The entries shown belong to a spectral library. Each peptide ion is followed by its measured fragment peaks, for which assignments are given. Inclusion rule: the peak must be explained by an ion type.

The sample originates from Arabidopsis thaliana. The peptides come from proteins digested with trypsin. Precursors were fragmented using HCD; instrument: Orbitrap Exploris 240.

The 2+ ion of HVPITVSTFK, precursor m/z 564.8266
209.140;100 a2
129.103;73 y1-H2O
892.517;69 y8
237.135;63 b2
110.071;43 immonium H
120.081;35 immonium F
169.134;33 int VP-CO
147.113;24 y1
197.129;16 int VP
130.088;14 y1-NH3
482.261;9 y4
682.381;7 y6
581.333;6 y5
201.122;5 int TV
874.504;3 y8-H2O
Match probability: 0.99

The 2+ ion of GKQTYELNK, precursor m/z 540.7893
129.103;100 y1-H2O
186.124;38 b2
895.447;15 y7
767.400;15 y6
147.113;14 y1
261.157;13 y2
878.437;11 y7-NH3
314.183;7 b3
666.348;7 y5
374.240;7 y3
169.098;7 b2-NH3
296.174;5 b3-H2O
130.087;5 y1-NH3
877.446;4 y7-H2O
394.161;4 int TYE
503.282;4 y4
136.077;4 immonium Y
168.114;3 b2-H2O
522.222;3 int QTYE
415.230;3 b4
Match probability: 0.99